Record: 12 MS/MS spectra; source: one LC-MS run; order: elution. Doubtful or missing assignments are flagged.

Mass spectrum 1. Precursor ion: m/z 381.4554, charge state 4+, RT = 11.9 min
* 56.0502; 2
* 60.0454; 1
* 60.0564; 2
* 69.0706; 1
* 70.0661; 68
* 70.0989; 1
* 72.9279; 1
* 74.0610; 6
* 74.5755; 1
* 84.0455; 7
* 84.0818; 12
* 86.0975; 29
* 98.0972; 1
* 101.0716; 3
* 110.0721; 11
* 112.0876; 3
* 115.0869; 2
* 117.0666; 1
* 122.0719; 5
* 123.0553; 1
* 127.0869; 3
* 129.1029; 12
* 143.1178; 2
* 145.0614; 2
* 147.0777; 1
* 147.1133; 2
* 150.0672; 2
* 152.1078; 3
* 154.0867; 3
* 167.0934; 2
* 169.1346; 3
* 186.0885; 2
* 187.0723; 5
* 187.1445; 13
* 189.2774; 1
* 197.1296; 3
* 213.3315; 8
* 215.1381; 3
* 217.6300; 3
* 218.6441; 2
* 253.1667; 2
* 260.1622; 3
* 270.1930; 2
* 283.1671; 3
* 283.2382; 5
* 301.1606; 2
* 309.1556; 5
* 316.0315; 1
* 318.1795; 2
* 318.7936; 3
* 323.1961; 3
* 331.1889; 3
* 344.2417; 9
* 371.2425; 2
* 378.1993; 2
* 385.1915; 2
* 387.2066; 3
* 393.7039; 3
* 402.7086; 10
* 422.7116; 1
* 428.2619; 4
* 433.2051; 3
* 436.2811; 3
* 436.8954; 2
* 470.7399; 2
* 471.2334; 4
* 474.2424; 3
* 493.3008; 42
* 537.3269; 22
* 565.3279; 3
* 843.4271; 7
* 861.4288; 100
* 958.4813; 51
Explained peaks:
60.0454	S immonium
70.0661	P immonium
74.0610	a1
84.0455	Q-17 immonium
86.0975	L/I immonium
101.0716	Q immonium
110.0721	H immonium
112.0876	R-17 immonium
117.0666	int. GS-28
145.0614	int. GS
186.0885	y2-18
187.0723	y2-17
187.1445	a2
197.1296	b2-18
215.1381	b2
270.1930	int. IR
283.1671	b5^2+
301.1606	int. SRG
371.2425	b3
393.7039	y8-18^2+
402.7086	y8^2+
422.7116	y9-17^2+
428.2619	b4
436.8954	y13^3+
470.7399	y10-18^2+
471.2334	y10-17^2+
474.2424	y5
537.3269	a5
565.3279	b5
843.4271	y9-18
861.4288	y9
958.4813	y10
Ranked matches:
1. TIRGHPGSSRGGRQG - 99%
PTMs: none | Error: +3.4 ppm | Organism: Homo sapiens | Order taken from the database: T1-I2, S8-R10, G11-G15

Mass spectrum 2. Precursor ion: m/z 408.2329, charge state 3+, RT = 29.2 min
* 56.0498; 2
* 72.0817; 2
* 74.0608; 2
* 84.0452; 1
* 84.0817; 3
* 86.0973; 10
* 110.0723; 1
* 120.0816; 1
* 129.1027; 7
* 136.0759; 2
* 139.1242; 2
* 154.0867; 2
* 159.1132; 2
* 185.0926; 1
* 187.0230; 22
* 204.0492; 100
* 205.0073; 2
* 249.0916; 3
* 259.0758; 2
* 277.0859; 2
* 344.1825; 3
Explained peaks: none
Ranked matches: unidentified

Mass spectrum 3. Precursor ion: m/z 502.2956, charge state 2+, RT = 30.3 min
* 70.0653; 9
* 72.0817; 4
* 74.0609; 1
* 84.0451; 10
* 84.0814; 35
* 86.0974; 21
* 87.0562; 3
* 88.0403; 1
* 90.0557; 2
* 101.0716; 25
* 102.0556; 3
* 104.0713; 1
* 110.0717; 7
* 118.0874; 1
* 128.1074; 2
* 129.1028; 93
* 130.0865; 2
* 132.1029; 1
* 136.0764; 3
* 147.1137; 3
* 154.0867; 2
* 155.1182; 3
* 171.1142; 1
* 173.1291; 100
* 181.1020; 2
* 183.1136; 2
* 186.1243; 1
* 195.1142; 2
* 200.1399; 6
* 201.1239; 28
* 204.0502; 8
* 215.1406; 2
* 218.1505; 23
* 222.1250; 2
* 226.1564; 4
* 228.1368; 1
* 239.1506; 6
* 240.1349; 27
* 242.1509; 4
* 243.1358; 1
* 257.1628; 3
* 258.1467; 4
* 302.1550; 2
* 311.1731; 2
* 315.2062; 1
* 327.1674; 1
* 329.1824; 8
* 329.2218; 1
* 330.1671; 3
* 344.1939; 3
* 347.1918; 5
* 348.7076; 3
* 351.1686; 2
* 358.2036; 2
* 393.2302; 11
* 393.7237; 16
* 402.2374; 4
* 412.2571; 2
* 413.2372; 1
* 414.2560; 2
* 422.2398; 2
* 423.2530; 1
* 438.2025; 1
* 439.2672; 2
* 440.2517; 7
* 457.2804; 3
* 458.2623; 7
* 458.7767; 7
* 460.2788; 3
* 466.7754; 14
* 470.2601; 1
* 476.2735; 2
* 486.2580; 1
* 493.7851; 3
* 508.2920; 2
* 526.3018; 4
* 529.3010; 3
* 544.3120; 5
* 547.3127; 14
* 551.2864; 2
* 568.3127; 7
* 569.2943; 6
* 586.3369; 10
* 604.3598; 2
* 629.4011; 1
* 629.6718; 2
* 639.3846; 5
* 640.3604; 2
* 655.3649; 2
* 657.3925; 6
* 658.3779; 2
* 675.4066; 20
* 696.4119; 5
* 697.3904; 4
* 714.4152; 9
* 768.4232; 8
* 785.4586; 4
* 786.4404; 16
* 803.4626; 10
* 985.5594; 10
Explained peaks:
84.0451	E-18 immonium
84.0814	K-17 immonium
86.0974	L/I immonium
90.0557	y1
101.0716	Q immonium
102.0556	E immonium
173.1291	a2
183.1136	b2-18
200.1399	y2-18
201.1239	b2
215.1406	int. IE-28
218.1505	y2
222.1250	y4-17^2+
240.1349	int. EK-18
242.1509	int. LQ
243.1358	int. IE
257.1628	int. QK
258.1467	int. EK
311.1731	b3-18
329.1824	b3
329.2218	int. KSI
330.1671	y3-17
344.1939	int. QKS
347.1918	y3
393.2302	y7-18^2+
393.7237	b7^2+
402.2374	y7^2+
439.2672	b4-18
440.2517	b4-17
457.2804	b4
458.2623	int. KSIE
458.7767	y8^2+
460.2788	y4
493.7851	prec-17^2+
526.3018	b5-18
529.3010	y5-18
544.3120	b5
547.3127	y5
629.4011	a6
639.3846	b6-18
640.3604	b6-17
657.3925	b6
658.3779	y6-17
675.4066	y6
768.4232	b7-18
785.4586	y7-18
786.4404	b7
803.4626	y7
Ranked matches:
1. SLQKSIEKA - 99%
PTMs: none | Error: +5.7 ppm | Organism: Homo sapiens | Order taken from the database: none

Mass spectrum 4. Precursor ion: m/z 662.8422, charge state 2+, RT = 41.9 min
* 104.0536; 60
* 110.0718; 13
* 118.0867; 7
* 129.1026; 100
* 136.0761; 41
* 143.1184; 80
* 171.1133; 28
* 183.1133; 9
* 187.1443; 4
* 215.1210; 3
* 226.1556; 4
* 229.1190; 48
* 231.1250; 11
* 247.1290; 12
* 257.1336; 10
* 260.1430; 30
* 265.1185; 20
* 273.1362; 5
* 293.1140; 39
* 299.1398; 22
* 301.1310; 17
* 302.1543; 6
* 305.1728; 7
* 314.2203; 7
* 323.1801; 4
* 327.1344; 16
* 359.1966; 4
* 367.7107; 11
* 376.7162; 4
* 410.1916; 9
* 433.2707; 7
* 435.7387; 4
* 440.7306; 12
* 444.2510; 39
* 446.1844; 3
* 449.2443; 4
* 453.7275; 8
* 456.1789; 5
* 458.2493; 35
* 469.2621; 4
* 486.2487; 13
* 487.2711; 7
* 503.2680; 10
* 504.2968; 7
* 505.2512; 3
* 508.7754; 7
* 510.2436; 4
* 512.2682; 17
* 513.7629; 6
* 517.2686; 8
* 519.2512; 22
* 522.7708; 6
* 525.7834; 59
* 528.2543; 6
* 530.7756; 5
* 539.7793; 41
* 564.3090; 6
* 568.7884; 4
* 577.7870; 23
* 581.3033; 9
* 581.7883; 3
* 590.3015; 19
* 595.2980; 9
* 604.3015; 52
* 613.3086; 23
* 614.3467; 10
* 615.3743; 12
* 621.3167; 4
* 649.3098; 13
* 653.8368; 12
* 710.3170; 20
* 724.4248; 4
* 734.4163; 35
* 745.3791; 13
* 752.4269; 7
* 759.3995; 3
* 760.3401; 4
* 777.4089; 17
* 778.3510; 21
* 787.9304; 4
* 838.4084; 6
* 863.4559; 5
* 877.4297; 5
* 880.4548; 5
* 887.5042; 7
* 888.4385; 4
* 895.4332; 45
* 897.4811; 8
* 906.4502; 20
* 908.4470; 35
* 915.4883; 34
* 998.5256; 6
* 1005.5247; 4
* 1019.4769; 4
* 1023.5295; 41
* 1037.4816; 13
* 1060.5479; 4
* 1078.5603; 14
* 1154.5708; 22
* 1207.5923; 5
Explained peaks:
104.0536	M immonium
110.0718	H immonium
118.0867	y1
136.0761	Y immonium
143.1184	a2
171.1133	b2
229.1190	y2-18
247.1290	y2
260.1430	int. MK
265.1185	int. YE-28
273.1362	int. HY-28
293.1140	int. YE
299.1398	int. YY-28
301.1310	int. HY
302.1543	b3
314.2203	int. KGK
327.1344	int. YY
367.7107	b7-18^2+
376.7162	b7^2+
410.1916	y3
449.2443	b8-18^2+
456.1789	int. YYE
458.2493	b8^2+
469.2621	b5-18
486.2487	int. GKHY
487.2711	b5
503.2680	y8-18^2+
512.2682	y8^2+
530.7756	b9-18^2+
539.7793	b9^2+
568.7884	y9-18^2+
577.7870	y9^2+
595.2980	b10-18^2+
604.3015	b10^2+
653.8368	prec-18^2+
710.3170	y5
734.4163	b7-18
752.4269	b7
838.4084	y6
877.4297	y7-18
895.4332	y7
897.4811	b8-18
915.4883	b8
1005.5247	y8-18
1023.5295	y8
1060.5479	b9-18
1078.5603	b9
1154.5708	y9
1207.5923	b10
Ranked matches:
1. GLMKGKHYYEV - 99%
PTMs: none | Error: +4.0 ppm | Organism: Homo sapiens | Order taken from the database: G1-L2

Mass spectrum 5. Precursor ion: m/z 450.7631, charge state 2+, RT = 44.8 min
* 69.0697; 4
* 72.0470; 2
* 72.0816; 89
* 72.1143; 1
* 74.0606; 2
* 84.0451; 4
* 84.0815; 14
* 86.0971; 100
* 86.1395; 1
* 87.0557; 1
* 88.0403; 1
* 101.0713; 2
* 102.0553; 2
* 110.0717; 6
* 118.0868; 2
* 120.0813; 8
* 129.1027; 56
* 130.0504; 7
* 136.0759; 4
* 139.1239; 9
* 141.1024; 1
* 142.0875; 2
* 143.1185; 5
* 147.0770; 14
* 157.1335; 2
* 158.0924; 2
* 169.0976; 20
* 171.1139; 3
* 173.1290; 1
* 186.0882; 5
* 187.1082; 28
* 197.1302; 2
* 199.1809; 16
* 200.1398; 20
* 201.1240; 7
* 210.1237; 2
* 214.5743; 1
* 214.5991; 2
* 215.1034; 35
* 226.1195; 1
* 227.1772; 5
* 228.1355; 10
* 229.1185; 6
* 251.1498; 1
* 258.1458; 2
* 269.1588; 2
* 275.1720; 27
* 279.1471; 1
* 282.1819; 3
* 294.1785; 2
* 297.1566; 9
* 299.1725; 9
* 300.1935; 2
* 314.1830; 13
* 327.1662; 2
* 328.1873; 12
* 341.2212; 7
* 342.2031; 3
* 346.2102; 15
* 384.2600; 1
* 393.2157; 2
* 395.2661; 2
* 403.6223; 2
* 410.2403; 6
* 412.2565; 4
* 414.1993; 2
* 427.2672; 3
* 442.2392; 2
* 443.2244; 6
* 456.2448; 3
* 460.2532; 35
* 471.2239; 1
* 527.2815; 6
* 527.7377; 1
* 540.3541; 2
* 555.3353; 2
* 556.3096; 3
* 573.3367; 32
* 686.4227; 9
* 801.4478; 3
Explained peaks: none
Ranked matches: unknown

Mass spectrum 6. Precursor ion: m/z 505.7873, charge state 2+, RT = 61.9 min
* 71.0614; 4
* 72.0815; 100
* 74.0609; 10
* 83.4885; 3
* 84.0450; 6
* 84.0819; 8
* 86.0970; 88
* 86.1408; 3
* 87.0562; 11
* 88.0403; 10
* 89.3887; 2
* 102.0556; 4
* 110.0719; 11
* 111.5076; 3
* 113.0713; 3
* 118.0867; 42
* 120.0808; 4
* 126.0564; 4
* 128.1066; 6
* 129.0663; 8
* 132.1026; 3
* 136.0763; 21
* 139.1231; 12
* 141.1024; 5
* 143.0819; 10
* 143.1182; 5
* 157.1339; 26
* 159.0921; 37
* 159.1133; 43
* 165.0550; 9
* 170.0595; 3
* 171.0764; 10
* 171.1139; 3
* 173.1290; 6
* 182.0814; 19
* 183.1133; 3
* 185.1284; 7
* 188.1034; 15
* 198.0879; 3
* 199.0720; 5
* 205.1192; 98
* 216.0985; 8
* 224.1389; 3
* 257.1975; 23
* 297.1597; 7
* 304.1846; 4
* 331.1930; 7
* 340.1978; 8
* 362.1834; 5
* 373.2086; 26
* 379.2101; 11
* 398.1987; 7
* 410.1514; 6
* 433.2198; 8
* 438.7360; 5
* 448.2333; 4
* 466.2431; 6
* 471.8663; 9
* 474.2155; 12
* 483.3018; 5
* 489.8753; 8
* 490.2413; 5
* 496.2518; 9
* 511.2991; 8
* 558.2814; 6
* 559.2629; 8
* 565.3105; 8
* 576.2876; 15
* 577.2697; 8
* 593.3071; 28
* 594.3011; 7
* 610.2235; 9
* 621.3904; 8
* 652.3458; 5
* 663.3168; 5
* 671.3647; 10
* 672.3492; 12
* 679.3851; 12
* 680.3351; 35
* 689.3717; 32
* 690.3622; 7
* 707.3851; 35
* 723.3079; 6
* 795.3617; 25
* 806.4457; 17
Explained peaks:
72.0815	V immonium
84.0450	Q-17 immonium
86.0970	L/I immonium
110.0719	H immonium
118.0867	y1
129.0663	int. AG
198.0879	int. AGS-18
205.1192	y2
216.0985	int. AGS
224.1389	b2-18
304.1846	y3
362.1834	b3-17
379.2101	b3
433.2198	b4-17
438.7360	b9-17^2+
490.2413	b5-17
576.2876	b6-18
577.2697	b6-17
594.3011	b6
689.3717	b7-18
690.3622	b7-17
707.3851	b7
Ranked matches:
1. QLHAGSLVSV - 95%
PTMs: none | Error: +4.4 ppm | Organism: Homo sapiens | Order taken from the database: Q1-H3, A4-S6

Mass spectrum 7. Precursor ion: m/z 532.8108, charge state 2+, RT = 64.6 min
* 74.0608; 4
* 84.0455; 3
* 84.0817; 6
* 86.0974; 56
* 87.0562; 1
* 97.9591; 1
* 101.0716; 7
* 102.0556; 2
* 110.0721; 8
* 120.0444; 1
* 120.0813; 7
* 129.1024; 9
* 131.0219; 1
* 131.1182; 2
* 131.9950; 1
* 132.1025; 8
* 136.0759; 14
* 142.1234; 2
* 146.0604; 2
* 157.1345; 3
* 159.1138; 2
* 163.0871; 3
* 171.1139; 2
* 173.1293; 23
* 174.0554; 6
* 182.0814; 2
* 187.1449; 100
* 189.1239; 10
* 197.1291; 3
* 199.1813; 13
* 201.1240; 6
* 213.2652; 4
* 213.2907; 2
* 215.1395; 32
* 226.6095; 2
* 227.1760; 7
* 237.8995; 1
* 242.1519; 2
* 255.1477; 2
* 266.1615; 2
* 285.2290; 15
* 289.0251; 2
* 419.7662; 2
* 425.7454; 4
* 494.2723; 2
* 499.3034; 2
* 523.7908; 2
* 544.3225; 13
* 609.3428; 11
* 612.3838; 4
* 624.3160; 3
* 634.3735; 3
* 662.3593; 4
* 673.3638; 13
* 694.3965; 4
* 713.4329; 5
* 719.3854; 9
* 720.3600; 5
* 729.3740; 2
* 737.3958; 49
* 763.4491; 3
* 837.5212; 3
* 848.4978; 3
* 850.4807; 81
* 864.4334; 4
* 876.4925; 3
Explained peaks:
74.0608	a1
84.0455	Q-17 immonium
86.0974	L/I immonium
101.0716	Q immonium
132.1025	y1
136.0759	Y immonium
171.1139	y2-18
187.1449	a2
189.1239	y2
197.1291	b2-18
199.1813	int. LI-28
215.1395	b2
227.1760	int. LI
242.1519	int. IQ
425.7454	y7^2+
499.3034	int. IQRT
609.3428	y5
612.3838	b5
713.4329	b6
719.3854	y6-18
737.3958	y6
848.4978	a7
850.4807	y7
876.4925	b7
Ranked matches:
1. TLIQRTYGL - 99%
PTMs: none | Error: +4.2 ppm | Organism: Homo sapiens | Order taken from the database: T1-L2

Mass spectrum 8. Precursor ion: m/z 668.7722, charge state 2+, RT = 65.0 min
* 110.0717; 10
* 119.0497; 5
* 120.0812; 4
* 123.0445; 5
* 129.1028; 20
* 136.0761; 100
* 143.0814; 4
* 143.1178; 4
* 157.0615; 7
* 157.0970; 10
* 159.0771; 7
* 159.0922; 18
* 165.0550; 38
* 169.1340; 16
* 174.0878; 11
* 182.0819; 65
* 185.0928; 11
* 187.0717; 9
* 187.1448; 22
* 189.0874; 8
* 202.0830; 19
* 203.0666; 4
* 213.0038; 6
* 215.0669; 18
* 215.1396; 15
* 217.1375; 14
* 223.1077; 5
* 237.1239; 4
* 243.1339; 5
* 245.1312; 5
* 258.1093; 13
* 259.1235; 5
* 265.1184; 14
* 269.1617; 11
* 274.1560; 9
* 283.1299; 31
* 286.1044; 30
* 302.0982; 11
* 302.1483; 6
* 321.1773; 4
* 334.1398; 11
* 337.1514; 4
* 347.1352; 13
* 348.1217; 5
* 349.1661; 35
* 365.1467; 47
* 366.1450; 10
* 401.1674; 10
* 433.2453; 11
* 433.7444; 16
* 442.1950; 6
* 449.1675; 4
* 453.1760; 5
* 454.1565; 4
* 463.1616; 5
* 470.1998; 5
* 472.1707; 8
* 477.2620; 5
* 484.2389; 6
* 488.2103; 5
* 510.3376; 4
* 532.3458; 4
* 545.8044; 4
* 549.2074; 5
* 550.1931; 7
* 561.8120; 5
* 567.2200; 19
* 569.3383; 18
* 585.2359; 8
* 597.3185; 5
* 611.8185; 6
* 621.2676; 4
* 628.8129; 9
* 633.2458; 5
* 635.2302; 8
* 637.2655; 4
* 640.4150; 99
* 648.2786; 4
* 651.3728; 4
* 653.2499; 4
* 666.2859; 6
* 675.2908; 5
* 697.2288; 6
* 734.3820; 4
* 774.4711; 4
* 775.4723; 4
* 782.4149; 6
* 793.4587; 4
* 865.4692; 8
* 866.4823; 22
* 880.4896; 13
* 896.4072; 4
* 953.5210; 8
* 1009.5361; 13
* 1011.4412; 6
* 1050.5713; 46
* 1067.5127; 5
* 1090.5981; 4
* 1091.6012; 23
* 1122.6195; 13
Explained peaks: none
Ranked matches: unassigned

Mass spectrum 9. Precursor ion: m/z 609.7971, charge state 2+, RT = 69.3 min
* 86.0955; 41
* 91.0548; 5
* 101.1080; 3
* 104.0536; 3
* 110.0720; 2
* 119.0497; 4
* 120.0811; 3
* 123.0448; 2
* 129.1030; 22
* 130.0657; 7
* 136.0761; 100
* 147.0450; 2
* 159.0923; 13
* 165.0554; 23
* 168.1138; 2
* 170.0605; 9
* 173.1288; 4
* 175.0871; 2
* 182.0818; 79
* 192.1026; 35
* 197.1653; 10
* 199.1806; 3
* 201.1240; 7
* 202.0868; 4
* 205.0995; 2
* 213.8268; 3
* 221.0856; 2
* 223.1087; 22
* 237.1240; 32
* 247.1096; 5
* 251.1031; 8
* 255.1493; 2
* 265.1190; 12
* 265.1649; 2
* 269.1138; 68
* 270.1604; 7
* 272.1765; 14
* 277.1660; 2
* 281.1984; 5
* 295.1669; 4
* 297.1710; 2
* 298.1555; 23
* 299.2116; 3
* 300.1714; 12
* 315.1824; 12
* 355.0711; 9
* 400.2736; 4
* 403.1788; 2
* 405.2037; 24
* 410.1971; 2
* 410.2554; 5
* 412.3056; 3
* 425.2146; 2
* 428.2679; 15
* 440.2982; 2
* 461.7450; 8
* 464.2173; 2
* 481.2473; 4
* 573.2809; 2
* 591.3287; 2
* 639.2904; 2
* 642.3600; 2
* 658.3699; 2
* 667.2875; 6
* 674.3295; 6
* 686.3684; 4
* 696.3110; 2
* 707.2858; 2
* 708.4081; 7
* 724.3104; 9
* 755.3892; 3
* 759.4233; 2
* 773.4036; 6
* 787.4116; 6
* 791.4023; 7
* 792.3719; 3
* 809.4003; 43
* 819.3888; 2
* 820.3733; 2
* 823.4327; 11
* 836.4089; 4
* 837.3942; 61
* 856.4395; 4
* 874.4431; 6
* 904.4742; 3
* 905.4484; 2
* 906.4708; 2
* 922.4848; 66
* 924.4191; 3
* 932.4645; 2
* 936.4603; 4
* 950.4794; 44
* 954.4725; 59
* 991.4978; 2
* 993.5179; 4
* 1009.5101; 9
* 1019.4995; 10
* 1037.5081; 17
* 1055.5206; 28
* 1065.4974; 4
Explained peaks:
86.0955	L/I immonium
104.0536	M immonium
136.0761	Y immonium
173.1288	int. IS-28
182.0818	y1
201.1240	int. IS
237.1240	a2
247.1096	b2-18
251.1031	y2-18
265.1190	b2
269.1138	y2
403.1788	int. MDR
410.1971	b7-18^2+
440.2982	int. RGLI
639.2904	a5
667.2875	b5
696.3110	a6
707.2858	b6-17
708.4081	y6
724.3104	b6
809.4003	a7
819.3888	b7-18
820.3733	b7-17
823.4327	y7
837.3942	b7
922.4848	a8
932.4645	b8-18
936.4603	y8-18
950.4794	b8
954.4725	y8
1009.5101	a9
1019.4995	b9-18
1037.5081	b9
1055.5206	y9
Ranked matches:
1. YTMDRGLISY - 99%
PTMs: none | Error: +3.8 ppm | Organism: Homo sapiens | Order taken from the database: none

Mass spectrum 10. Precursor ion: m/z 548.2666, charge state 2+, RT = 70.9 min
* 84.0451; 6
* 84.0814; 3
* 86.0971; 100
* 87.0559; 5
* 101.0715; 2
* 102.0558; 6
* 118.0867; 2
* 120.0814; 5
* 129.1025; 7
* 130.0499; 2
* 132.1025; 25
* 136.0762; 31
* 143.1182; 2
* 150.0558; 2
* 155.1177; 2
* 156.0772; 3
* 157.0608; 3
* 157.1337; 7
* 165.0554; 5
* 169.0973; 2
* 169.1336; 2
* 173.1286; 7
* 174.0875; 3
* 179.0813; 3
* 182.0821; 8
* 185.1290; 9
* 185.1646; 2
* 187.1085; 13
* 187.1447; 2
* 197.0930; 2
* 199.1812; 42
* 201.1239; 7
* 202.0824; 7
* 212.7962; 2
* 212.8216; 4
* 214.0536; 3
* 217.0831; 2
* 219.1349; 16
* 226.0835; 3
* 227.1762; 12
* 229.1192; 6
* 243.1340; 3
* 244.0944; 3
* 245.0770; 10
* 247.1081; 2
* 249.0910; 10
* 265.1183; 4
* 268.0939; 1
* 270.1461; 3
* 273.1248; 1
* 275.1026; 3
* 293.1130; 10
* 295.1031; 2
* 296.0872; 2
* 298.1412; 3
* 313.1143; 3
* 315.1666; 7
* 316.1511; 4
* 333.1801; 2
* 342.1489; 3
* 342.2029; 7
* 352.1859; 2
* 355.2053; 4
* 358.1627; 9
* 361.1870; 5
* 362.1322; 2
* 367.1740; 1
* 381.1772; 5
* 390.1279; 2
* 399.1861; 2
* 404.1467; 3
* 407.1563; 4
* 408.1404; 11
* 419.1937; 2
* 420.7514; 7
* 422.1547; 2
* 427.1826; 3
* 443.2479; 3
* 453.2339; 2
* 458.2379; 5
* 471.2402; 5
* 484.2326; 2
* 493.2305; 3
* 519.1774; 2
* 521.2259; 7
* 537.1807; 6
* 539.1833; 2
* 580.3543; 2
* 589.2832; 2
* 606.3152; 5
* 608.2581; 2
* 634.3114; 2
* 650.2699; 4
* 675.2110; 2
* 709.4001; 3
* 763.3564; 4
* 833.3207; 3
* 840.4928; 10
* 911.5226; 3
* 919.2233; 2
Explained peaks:
84.0451	E-18 immonium
86.0971	L/I immonium
87.0559	N immonium
102.0558	E immonium
132.1025	y1
136.0762	Y immonium
174.0875	int. NS-28
199.1812	a2
201.1239	y2-18
202.0824	int. NS
217.0831	int. DE-28
219.1349	y2
226.0835	int. EN-18
227.1762	b2
229.1192	int. LD
244.0944	int. EN
245.0770	int. DE
265.1183	int. EY-28
275.1026	int. EY-18
293.1130	int. EY
315.1666	y3-18
316.1511	y3-17
333.1801	y3
342.2029	b3
358.1627	int. LDE
404.1467	int. EYE-18
407.1563	int. YEN
408.1404	int. DEY
422.1547	int. EYE
453.2339	b4-18
521.2259	int. LDEY
606.3152	a5
608.2581	y5-17
634.3114	b5
763.3564	b6
Ranked matches:
1. ILDEYENSL - 98%
PTMs: none | Error: +5.0 ppm | Organism: Homo sapiens | Order taken from the database: E4-Y5

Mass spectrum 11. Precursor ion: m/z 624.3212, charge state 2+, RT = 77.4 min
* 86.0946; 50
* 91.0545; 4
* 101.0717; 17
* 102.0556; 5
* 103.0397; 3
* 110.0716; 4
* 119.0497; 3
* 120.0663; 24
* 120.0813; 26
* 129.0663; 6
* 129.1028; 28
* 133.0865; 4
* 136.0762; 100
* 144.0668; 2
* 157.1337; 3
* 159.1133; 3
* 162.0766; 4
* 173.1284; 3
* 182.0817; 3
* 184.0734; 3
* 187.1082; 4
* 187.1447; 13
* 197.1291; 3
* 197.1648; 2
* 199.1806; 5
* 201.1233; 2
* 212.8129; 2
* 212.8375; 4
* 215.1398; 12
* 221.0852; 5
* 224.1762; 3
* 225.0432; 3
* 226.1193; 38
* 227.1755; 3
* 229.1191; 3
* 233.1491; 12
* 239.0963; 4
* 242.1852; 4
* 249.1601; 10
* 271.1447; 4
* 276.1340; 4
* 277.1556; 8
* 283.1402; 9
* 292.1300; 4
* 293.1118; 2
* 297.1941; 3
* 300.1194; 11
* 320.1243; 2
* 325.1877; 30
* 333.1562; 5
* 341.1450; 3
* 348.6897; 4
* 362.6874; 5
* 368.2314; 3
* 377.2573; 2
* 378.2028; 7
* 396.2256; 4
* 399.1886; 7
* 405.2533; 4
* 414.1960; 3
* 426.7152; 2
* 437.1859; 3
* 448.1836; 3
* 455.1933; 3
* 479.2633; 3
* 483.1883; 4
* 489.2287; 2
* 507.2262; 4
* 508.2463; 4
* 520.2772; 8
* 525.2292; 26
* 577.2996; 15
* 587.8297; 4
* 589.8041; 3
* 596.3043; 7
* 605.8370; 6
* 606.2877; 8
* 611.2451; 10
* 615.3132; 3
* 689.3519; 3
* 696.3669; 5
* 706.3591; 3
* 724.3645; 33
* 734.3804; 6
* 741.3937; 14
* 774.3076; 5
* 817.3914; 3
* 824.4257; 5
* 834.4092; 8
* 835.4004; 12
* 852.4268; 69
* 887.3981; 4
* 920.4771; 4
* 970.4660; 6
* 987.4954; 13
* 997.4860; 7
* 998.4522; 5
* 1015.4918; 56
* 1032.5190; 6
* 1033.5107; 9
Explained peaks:
86.0946	L/I immonium
101.0717	Q immonium
102.0556	y1-18
120.0663	y1
120.0813	F immonium
136.0762	Y immonium
215.1398	y2-18
224.1762	b2-18
233.1491	y2
242.1852	b2
249.1601	int. LY-28
276.1340	int. FQ
277.1556	int. LY
292.1300	int. QY
320.1243	int. DGF
333.1562	int. GFQ
362.6874	b6^2+
377.2573	a3
378.2028	y3-18
405.2533	b3
426.7152	b7^2+
448.1836	int. DGFQ
483.1883	int. YDGF
508.2463	b8^2+
520.2772	b4
577.2996	b5
615.3132	prec-18^2+
706.3591	b6-18
724.3645	b6
824.4257	a7
834.4092	b7-18
835.4004	b7-17
852.4268	b7
987.4954	a8
997.4860	b8-18
998.4522	b8-17
1015.4918	b8
Ranked matches:
1. KLYDGFQYLT - 99%
PTMs: none | Error: +3.6 ppm | Organism: Homo sapiens | Order taken from the database: K1-L2

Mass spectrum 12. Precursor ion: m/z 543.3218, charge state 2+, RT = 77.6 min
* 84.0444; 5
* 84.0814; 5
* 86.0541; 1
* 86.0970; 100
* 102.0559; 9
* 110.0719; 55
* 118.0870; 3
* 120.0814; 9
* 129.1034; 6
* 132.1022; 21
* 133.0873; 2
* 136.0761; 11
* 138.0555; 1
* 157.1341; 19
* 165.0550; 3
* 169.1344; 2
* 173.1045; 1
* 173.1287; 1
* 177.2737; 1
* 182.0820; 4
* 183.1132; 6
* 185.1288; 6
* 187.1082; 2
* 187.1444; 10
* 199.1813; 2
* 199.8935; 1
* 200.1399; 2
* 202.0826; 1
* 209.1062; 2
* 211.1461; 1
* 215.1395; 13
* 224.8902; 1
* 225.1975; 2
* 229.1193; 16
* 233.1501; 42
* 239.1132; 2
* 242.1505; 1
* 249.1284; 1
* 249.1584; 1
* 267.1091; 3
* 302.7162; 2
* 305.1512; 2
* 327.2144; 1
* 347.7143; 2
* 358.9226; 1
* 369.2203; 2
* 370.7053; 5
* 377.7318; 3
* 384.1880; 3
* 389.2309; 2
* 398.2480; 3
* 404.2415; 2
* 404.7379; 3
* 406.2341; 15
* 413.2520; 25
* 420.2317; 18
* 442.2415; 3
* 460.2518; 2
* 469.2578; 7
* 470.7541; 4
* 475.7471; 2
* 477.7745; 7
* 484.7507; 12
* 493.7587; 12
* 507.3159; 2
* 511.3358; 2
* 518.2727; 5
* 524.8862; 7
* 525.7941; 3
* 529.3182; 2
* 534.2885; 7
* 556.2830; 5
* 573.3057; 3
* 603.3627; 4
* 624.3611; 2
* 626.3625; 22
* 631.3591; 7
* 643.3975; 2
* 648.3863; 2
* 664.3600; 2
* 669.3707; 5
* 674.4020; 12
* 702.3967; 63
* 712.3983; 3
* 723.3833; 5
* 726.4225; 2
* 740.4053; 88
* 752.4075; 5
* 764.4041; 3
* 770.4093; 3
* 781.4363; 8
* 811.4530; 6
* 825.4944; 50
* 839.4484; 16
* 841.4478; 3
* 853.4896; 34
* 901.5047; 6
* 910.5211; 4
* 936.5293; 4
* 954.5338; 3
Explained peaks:
86.0970	L/I immonium
132.1022	y1
157.1341	a2
185.1288	b2
215.1395	y2-18
229.1193	int. LD
233.1501	y2
242.1505	b3
327.2144	int. LGR
370.7053	b7^2+
398.2480	b4
442.2415	int. GRLD
469.2578	b9-17^2+
477.7745	b9^2+
511.3358	b5
626.3625	b6
723.3833	b7-17
740.4053	b7
825.4944	a8
853.4896	b8
901.5047	y8
936.5293	b9-18
954.5338	b9
Ranked matches:
1. ALGRLDNITL - 99%
PTMs: none | Error: +4.6 ppm | Organism: Homo sapiens | Order taken from the database: A1-L2

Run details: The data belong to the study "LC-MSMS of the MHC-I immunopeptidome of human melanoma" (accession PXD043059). The sample was sourced from Homo sapiens. Conditions of this sample: extract: MHC class I immunoprecipitated peptides. There was no protease digestion in this experiment. Instrument | orbitrap.